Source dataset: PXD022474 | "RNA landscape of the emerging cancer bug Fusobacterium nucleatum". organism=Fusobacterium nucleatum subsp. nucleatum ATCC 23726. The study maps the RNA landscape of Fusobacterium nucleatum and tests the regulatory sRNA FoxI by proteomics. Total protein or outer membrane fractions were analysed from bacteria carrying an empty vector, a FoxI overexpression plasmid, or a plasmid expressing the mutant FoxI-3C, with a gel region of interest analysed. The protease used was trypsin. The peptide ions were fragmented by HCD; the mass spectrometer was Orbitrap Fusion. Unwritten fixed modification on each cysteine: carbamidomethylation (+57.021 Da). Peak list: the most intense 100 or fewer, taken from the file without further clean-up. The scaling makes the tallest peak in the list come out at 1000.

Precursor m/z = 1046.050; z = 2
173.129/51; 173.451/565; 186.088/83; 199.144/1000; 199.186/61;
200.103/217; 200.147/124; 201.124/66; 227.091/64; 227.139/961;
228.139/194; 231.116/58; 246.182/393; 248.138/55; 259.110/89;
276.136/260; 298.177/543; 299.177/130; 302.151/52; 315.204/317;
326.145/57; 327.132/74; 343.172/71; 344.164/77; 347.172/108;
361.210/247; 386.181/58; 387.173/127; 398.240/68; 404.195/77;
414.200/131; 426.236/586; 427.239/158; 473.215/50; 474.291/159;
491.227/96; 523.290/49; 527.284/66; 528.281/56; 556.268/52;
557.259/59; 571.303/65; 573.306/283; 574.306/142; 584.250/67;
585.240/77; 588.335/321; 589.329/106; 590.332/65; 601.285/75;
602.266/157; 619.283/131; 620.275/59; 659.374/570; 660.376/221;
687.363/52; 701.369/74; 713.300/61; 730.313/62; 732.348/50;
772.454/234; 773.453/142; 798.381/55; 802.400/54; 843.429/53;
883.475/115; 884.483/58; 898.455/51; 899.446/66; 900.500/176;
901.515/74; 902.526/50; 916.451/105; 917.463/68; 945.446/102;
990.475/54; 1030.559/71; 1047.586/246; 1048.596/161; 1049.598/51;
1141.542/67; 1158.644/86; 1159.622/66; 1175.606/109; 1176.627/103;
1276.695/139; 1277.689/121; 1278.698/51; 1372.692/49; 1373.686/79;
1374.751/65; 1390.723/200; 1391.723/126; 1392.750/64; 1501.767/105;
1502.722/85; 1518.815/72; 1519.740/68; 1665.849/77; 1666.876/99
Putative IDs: {"(+26)-SLAQFQNTQFQIANLDVK": 0.90}
PTMs: an acetaldehyde adduct on the N-terminus; Monoisotopic mass: 2090.0797 Da; Intensity explained: 64%; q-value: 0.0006; Species: Fusobacterium nucleatum; Neutral mass: 2090.085 Da; Order not fixed by the main ion series: S1-L2, Q9-F10, V17-K18
Annotated peaks:
mz,ion
186.088,internal AN
199.144,a2
200.103,internal AQ
200.147,a2 13C
227.139,b2
246.182,y2
248.138,internal QF-CO
276.136,internal QF
298.177,b3
347.172,internal AQF
361.210,y3
398.240,a4
404.195,internal QFQ
414.200,internal ANLD
426.236,b4
427.239,b4 13C
474.291,y4
491.227,internal FQNT
556.268,b5-NH3
571.303,y5-NH3
573.306,b5
574.306,b5 13C
588.335,y5
659.374,y6
660.376,y6 13C
687.363,y12-NH3++
701.369,b6
772.454,y7
773.453,y7 13C
798.381,b7-NH3
883.475,y8-NH3
884.483,y8-NH3 13C
898.455,b8-H2O
900.500,y8
916.451,b8
1030.559,y9-NH3
1276.695,y11
1277.689,y11 13C
1278.698,y11 13C2
1373.686,y12-NH3
1390.723,y12
1391.723,y12 13C
1501.767,y13-NH3
1518.815,y13
1665.849,y14